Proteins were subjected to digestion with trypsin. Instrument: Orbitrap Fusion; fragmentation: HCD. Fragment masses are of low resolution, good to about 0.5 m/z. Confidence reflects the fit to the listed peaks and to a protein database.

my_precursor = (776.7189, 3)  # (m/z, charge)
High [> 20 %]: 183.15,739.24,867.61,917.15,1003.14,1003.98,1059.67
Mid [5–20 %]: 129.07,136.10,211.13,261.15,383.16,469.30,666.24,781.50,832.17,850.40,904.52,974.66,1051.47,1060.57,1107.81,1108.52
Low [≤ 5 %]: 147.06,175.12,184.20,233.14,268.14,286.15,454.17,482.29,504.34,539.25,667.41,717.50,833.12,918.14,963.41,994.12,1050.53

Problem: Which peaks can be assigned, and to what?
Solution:
175.12: y1
469.30: y8²⁺
717.50: y12²⁺
867.61: y15²⁺
917.15: y16²⁺
974.66: y17²⁺
1003.14: y18²⁺
1059.67: y19²⁺
1108.52: y20²⁺
211.13: b2
286.15: y3-NH3
1050.53: y19-H2O²⁺
183.15: a2
739.24: y20³⁺ or a8
832.17: y14²⁺ or b15²⁺
136.10: immonium Y

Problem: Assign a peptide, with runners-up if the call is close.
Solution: LPIGDVATQYFADRDLFCAGR
Confidence in the match: confident
Lower-ranked matches: nothing close

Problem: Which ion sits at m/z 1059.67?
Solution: Peak m/z 1059.67 -> y19²⁺: the last 19 residues (IGDVATQYFADRDLFCAGR), charge 2+.

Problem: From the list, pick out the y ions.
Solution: y1, y8, y12, y15, y16, y17, y18, y19 and y20.

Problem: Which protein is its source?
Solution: T-complex protein 1 subunit eta (XELAEV_18008749mg, A0A974I052), residues 402 to 422; the same sequence is also encoded elsewhere (other genes: 4).

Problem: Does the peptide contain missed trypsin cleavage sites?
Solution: The missed-cleavage count is 1, with no cut after R14.